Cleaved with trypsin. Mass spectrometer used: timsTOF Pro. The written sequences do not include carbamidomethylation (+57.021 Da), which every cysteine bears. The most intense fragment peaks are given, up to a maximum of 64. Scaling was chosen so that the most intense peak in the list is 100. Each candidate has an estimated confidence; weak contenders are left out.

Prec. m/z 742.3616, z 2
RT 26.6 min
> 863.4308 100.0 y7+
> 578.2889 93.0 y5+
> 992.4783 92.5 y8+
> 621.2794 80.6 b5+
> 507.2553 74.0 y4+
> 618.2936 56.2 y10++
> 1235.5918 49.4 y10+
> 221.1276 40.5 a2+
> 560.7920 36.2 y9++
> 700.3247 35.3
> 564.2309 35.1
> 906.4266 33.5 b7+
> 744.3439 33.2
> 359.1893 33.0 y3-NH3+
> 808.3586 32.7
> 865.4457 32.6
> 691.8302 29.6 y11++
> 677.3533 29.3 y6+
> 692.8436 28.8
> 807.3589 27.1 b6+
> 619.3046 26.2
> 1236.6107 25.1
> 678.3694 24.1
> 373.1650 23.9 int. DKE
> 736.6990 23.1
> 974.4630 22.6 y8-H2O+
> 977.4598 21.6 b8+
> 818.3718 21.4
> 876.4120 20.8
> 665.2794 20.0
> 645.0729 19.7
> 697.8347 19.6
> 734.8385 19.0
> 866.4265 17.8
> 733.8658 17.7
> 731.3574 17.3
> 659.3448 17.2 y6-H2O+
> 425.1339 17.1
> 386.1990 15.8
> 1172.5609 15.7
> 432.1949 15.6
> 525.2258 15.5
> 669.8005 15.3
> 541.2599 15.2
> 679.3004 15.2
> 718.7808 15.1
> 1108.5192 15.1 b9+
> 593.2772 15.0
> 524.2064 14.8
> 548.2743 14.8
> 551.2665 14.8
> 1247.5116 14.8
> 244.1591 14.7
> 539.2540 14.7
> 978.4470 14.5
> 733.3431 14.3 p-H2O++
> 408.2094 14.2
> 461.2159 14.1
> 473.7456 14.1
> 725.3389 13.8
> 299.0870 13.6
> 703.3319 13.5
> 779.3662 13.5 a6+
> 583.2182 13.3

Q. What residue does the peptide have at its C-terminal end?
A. It is lysine (K).

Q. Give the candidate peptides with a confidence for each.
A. TFDKEWVAMQTK
Match probability: 0.99

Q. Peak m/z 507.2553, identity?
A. What appears at m/z 507.2553 is y4+, namely the last 4 residues (MQTK), charge 1+.